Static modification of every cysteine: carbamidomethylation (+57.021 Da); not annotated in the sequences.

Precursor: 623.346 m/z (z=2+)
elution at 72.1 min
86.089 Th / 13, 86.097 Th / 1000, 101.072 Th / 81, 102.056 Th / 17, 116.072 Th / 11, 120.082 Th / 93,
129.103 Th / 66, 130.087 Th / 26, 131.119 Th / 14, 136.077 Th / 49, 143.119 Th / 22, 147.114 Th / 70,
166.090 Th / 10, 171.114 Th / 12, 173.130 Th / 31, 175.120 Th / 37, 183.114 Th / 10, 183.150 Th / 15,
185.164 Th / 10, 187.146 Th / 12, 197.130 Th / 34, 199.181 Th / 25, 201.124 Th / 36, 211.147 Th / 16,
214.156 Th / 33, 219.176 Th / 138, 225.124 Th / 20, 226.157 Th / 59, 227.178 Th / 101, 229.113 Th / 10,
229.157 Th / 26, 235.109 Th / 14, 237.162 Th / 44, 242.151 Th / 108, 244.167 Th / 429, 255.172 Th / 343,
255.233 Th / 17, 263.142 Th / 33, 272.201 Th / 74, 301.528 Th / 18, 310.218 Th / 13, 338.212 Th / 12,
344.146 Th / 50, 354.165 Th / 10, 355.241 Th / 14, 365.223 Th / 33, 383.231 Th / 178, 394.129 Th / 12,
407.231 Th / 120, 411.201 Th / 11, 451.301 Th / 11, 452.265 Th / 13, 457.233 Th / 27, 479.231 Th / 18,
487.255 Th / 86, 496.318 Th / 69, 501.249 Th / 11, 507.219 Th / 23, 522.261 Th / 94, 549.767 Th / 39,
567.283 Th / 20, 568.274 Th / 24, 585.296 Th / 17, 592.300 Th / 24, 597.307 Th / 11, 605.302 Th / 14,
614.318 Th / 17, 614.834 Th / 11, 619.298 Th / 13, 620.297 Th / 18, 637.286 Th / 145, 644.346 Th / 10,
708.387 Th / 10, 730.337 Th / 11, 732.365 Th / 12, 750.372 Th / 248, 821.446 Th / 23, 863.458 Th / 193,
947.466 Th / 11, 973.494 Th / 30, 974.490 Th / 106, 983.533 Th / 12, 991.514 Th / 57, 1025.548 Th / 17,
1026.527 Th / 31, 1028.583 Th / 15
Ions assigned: 147.114: y1; 244.167: y2; 407.231: y3; 522.261: y4; 637.286: y5; 750.372: y6; 863.458: y7; 991.514: y8; 255.172: b2; 383.231: b3; 496.318: b4; 129.103: y1-H2O; 130.087: y1-NH3; 226.157: y2-H2O; 732.365: y6-H2O; 974.490: y8-NH3; 487.255: y8-H2O++; 237.162: b2-H2O; 365.223: b3-H2O; 821.446: b7-H2O; 227.178: a2; 355.241: a3; 614.834: prec-NH3++; 214.156: internal-IQ-CO; 242.151: internal-IQ; 344.146: internal-LDD; 394.129: internal-DDY; 457.233: internal-LLDD; 86.097: imm(L/I); 101.072: imm(Q); 136.077: imm(Y)
Candidates, best first:
* [+27.9949]-IIQLLDDYPK | 0.80
Measured neutral mass: 1244.677 Da

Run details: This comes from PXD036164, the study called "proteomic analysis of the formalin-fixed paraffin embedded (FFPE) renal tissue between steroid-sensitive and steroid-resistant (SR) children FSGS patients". Organism(s): Homo sapiens. Recorded for this sample: material: kidney biopsy, formalin-fixed paraffin-embedded; clinical group: focal segmental glomerulosclerosis (children). The digest was prepared with trypsin. Instrument: Q Exactive HF, HCD.